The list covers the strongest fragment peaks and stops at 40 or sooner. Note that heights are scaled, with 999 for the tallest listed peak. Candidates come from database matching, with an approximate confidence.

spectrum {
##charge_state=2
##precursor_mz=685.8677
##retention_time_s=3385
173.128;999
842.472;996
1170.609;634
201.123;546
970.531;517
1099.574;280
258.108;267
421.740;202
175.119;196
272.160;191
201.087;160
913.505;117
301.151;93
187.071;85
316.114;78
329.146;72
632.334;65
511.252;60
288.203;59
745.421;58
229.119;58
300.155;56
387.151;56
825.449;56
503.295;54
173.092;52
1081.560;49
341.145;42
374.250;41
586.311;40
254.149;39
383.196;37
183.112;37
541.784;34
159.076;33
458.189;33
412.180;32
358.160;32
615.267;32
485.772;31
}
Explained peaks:
  159.076 internal EG-CO
  173.092 internal AE-CO
  173.128 a2
  175.119 y1
  183.112 b2-H2O
  187.071 internal EG
  201.087 internal AE
  201.123 b2
  254.149 b3-H2O
  258.108 internal AEG
  272.160 b3
  300.155 internal VAE
  329.146 internal AEGA
  374.250 y3
  383.196 b4-H2O
  421.740 y7 2+
  485.772 y9 2+
  503.295 y4
  511.252 b6-H2O
  632.334 y5
  745.421 y6
  825.449 y7-NH3
  842.472 y7
  913.505 y8
  970.531 y9
  1081.560 y10-H2O
  1099.574 y10
  1170.609 y11
ID: TVAEGAPLEEAKR - high, 99%
PTMs: none
Chemical formula: C58H99N17O21
Theoretical neutral mass: 1369.7201 Da
Precursor error: +0.5 ppm
Bonds covered: 10 of 12
Protein match: Inosine-5'-monophosphate dehydrogenase (guaB, Q1LND2)
Position in protein: 159-171
Species: Cupriavidus metallidurans
Observed mass: 1369.721 Da
Peptide ends: one end was not made by the enzyme
Order not shown by the fragments: T1-V2, A11-K12

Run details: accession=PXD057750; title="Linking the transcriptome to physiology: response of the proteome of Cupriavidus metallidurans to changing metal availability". Biological source: Cupriavidus metallidurans CH34. Conditions of this sample: medium: Tris-buffered mineral salt medium with sodium gluconate. Digested with trypsin. Tandem mass spectra were obtained on Orbitrap Exploris 480 by means of HCD fragmentation.